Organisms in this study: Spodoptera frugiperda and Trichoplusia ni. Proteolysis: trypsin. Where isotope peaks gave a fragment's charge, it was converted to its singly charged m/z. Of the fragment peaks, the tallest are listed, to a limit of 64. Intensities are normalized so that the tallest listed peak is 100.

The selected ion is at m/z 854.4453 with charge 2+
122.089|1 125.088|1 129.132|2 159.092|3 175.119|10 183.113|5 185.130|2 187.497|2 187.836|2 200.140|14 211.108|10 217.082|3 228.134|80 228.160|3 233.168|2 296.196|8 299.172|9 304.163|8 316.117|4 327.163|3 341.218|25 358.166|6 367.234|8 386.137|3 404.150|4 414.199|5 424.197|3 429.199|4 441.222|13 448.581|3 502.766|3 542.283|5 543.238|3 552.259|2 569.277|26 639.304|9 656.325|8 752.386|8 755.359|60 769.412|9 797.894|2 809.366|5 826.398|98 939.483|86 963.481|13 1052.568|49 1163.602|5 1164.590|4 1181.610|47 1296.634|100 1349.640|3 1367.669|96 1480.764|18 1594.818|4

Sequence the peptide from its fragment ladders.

The precursor sits at m/z 854.4453 with charge 2+, so the neutral mass is 1706.876 Da.

The y-ion series, read from the C-terminus, with a start of 19.018 (water plus a proton):
y1 175.119: +156.101 = R
y2 304.163: +129.044 = E
y3 441.222: +137.059 = H
y4 569.277: +128.055 = Q
y5 755.359: +186.082 = W
y6 826.398: +71.039 = A
y7 939.483: +113.085 = L/I
y8 1052.568: +113.085 = L/I
y9 1181.610: +129.042 = E
y10 1296.634: +115.024 = D
y11 1367.669: +71.035 = A
y12 1480.764: +113.095 = L/I
y13 1594.818: +114.054 = N
From the final y ion to the whole peptide (MH+): 113.07 = L/I

From the N-terminus, the b series, with one proton (1.007) as its origin:
b2 228.134: +227.127 = possibly A + R, or L/I + N, or Q + V (order not shown)
b3 341.218: +113.084 = L/I
b? 656.325: +315.107 = possibly E + W (order not shown)
b? 769.412: +113.087 = L/I

It matches INLADELLAWQHER, which is 1706.874 Da by calculation. The masses do not tell L from I, so that choice is not read from the ladders.

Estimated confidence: 0.99
Interpreted peaks: 175.119: y1; 304.163: y2; 441.222: y3; 569.277: y4; 755.359: y5; 826.398: y6; 939.483: y7; 1052.568: y8; 1181.610: y9; 1296.634: y10; 1367.669: y11; 1480.764: y12; 1594.818: y13; 797.894: y13^2+; 228.134: b2; 341.218: b3; 656.325: b6; 769.412: b7; 424.197: y3-NH3; 552.259: y4-NH3; 809.366: y6-NH3; 1163.602: y9-H2O; 1164.590: y9-NH3; 211.108: b2-NH3; 639.304: b6-NH3; 752.386: b7-NH3; 200.140: a2; 185.130: internal LA; 299.172: internal NLA; 316.117: internal ADE; 414.199: internal NLAD; 429.199: internal LADE; 159.092: immonium W